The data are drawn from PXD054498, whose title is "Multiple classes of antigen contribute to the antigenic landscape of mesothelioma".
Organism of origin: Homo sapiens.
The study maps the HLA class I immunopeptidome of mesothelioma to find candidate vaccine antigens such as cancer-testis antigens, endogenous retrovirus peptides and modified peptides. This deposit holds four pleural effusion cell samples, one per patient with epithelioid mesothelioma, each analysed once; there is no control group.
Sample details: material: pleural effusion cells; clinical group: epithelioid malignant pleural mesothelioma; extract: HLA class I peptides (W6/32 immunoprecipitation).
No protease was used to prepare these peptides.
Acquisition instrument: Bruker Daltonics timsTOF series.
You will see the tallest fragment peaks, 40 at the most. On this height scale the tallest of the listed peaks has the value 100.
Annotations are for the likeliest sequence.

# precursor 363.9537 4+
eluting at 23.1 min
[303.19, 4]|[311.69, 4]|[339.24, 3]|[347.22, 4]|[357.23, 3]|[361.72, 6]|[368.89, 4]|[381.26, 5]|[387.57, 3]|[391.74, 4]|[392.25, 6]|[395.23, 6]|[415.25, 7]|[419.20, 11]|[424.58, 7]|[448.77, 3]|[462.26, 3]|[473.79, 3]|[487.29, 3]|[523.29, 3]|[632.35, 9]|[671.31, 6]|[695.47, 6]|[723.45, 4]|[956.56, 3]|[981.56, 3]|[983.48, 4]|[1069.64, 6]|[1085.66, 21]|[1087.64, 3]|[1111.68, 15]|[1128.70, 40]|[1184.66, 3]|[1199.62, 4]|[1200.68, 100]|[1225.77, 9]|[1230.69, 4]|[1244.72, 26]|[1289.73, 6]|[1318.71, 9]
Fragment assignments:
  671.31 y5
  391.74 b6^2+
  1085.66 b8 +FR
  1200.68 b9 +D
  424.58 b10^3+ +A
  419.20 int. DFR
Interpretation: RLRLKDFRDAY, probability 95%
Mods: none
Chemical formula: C65H105N21O17
Theoretical neutral mass: 1451.7997 Da
Precursor error: -9.6 ppm
Taxon: Homo sapiens